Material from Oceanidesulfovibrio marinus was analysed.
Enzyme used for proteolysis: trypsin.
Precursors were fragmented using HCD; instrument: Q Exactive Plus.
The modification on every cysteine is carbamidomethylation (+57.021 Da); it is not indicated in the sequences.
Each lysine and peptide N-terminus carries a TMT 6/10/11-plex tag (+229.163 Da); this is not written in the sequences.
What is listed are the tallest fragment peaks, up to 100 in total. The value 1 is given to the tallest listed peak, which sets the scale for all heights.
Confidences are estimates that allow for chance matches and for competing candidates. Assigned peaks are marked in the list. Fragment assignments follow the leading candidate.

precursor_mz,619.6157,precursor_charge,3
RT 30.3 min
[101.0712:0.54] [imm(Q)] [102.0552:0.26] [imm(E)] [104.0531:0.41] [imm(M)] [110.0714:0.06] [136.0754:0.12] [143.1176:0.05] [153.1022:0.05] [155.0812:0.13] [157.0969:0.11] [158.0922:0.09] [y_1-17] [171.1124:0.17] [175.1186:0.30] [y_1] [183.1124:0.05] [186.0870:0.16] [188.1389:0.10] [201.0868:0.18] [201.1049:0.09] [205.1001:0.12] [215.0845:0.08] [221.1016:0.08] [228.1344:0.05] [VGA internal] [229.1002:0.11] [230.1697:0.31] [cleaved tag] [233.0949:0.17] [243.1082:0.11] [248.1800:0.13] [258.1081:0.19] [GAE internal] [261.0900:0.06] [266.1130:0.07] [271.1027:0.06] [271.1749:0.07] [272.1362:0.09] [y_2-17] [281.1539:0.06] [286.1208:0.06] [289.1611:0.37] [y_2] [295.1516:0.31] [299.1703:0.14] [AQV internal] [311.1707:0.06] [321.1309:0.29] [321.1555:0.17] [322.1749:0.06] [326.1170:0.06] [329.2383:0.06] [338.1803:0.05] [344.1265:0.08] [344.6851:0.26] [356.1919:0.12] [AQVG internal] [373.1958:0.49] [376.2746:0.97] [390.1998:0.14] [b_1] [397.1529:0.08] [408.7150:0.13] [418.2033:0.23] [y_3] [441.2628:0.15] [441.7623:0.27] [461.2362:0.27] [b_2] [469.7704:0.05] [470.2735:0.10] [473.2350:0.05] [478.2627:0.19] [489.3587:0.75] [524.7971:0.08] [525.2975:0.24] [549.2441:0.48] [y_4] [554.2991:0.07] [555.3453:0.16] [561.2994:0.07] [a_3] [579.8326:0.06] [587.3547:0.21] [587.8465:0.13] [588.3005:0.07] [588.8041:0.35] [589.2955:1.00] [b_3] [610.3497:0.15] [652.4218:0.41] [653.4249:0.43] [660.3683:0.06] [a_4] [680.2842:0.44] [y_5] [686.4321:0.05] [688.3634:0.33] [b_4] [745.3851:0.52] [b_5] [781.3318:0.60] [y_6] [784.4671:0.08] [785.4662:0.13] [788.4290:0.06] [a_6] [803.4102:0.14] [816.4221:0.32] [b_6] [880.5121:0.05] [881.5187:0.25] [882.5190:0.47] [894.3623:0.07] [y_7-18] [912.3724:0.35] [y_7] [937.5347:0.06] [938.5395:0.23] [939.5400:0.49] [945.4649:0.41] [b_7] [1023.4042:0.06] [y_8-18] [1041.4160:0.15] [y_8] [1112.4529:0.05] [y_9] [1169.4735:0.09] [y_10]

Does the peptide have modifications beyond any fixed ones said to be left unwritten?
No.

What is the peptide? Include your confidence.
CAQVGAEMTMMENR
ID confidence: 99%